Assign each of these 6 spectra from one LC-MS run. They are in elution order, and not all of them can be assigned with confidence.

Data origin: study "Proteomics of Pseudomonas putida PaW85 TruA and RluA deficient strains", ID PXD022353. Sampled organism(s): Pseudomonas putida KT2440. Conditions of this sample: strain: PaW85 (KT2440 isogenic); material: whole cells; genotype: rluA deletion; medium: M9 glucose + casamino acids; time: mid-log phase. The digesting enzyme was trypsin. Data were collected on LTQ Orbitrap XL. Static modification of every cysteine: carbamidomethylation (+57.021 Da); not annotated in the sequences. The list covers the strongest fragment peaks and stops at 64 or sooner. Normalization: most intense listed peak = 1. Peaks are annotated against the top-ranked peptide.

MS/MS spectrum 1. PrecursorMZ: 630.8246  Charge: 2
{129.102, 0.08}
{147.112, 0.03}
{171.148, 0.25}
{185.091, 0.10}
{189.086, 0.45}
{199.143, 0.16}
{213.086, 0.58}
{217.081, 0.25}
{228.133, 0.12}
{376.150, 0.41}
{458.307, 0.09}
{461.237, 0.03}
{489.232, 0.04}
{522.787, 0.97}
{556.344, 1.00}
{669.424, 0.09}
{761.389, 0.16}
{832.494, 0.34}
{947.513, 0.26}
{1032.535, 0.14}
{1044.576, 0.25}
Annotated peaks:
y(1) +K 147.112
y(5) 556.344
y(6) +L 669.424
y(7) +Y 832.494
y(8) +D 947.513
y(9) +P 1044.576
y(9)++ 522.787
b(2) +SE 217.081
y(1)-H2O 129.102
a(2) 189.086
internal PD-CO 185.091
internal PD 213.086
internal PDY 376.150
internal PDYL 489.232
Proposed peptide: SEPDYLPALQK (99%)
Calculated mass: 1259.6398 Da | Mass error: -4.1 ppm | Matched intensity: 84% | Stretches of unproven order: S1-E2, P7-Q10

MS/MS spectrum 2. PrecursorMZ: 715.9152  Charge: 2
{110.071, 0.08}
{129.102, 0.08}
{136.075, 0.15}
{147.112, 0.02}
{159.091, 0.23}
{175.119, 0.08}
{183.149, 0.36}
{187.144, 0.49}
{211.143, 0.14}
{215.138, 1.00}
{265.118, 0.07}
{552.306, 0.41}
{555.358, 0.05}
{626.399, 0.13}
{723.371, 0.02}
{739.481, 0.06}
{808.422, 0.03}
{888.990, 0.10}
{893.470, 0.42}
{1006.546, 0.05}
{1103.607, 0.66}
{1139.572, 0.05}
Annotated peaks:
y(1) +K 147.112
y(6) 723.371
y(8) +GI 893.470
y(9) +I 1006.546
y(10) +P 1103.607
y(10)++ 552.306
b(2) +TL 215.138
y(1)-H2O 129.102
a(2) 187.144
internal IP-CO 183.149
internal IP 211.143
imm Y 136.075
Proposed peptide: TLIPIGIEQYGVK (50%); or TLLPIGIEQYGVK (50%)

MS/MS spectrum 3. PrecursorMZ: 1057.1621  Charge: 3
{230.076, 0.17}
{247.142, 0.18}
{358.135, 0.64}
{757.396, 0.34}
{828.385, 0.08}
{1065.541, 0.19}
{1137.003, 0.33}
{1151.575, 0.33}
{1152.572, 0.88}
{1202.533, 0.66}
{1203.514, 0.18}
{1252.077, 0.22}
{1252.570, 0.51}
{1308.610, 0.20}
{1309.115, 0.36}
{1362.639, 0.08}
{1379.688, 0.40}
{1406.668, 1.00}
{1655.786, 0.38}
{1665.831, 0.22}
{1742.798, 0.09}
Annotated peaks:
y(7) 757.396
y(15) 1655.786
y(15)++ 828.385
y(16) +S 1742.798
y(21)++ 1137.003
y(22)++ +M 1202.533
y(23)++ +V 1252.077
y(24)++ +L 1308.610
y(26)++ +PV 1406.668
b(2) +ND 230.076
b(3) +Q 358.135
y(23)++ 13C 1252.570
y(24)++ 13C 1309.115
Proposed peptide: NDQPVLVMGDMNISPQDCDIGIGPDNAKR (90%)
Calculated mass: 3168.4638 Da | Mass error: +0.2 ppm | Matched intensity: 67% | Stretches of unproven order: N1-D2, P4-V5, G9-I13, P15-I22, G23-R29

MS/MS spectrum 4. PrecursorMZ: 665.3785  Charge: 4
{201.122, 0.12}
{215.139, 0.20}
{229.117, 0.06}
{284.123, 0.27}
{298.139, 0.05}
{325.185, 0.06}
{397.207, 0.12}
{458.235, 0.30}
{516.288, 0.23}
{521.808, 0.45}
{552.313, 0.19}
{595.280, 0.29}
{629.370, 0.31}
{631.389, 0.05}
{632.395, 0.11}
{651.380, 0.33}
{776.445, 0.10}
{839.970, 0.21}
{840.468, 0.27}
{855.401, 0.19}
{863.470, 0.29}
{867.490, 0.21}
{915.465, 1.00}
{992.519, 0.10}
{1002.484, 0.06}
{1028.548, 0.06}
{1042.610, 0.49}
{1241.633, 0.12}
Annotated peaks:
y(9) 915.465
y(9)++ 458.235
y(10) +L 1028.548
y(17)++ 839.970
b(9) 867.490
internal PAGV 325.185
internal PAGVLN 552.313
y(17)++ 13C 840.468
Proposed peptide: IAQLAIEAGIPAGVLNVLPGYGHTVGK (60%)

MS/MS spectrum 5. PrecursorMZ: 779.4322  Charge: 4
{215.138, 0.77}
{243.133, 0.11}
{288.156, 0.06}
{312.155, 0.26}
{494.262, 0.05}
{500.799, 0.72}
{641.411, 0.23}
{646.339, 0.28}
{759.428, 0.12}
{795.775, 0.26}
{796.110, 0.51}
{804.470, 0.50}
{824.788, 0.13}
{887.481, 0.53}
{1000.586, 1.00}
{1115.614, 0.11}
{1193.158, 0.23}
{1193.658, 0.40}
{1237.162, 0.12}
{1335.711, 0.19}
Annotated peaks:
y(6) 641.411
y(7) +Y 804.470
y(9) +PV 1000.586
y(9)++ 500.799
y(10) +D 1115.614
y(12) +GY 1335.711
y(22)++ 1193.158
y(22)+++ 795.775
y(23)+++ +S 824.788
b(2) +EL 243.133
b(3)-H2O 312.155
a(2) 215.138
internal SLS 288.156
y(22)+++ 13C 796.110
y(22)++ 13C 1193.658
Proposed peptide: ELSLSLSPEALDKLIAVGYDPVYGARPLK (90%)
Calculated mass: 3113.7013 Da | Mass error: -0.5 ppm | Matched intensity: 83% | Stretches of unproven order: E1-L2, S3-L6, P8-V17, G18-Y19, P21-V22, G24-K29

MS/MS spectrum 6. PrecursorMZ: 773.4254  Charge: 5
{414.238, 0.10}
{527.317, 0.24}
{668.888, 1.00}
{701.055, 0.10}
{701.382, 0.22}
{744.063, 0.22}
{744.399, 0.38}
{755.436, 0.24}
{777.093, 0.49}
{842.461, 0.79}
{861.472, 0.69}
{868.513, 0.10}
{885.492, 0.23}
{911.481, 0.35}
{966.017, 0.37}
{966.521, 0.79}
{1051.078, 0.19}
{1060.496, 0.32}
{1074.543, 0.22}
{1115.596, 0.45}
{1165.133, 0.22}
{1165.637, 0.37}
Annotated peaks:
y(12)++ 668.888
y(17)++ 966.017
y(19)++ +AV 1051.078
y(19)+++ 701.055
y(20)++ +E 1115.596
y(20)+++ 744.063
y(21)++ +V 1165.133
y(21)+++ 777.093
y(23)+++ +PV 842.461
y(24)+++ +G 861.472
b(4) 414.238
b(5) +L 527.317
b(7) +LD 755.436
b(8) +I 868.513
y(20)+++ 13C 744.399
y(17)++ 13C 966.521
y(21)++ 13C 1165.637
Proposed peptide: ATQLLLDIVGGEAGPVVEAVSEQHLPQVAPVTLRAER (90%)
Calculated mass: 3862.0953 Da | Mass error: -1.2 ppm | Matched intensity: 83% | Stretches of unproven order: A1-L4, L6-D7, V9-A13, P15-V16, A19-V20, S21-L25, P26-R37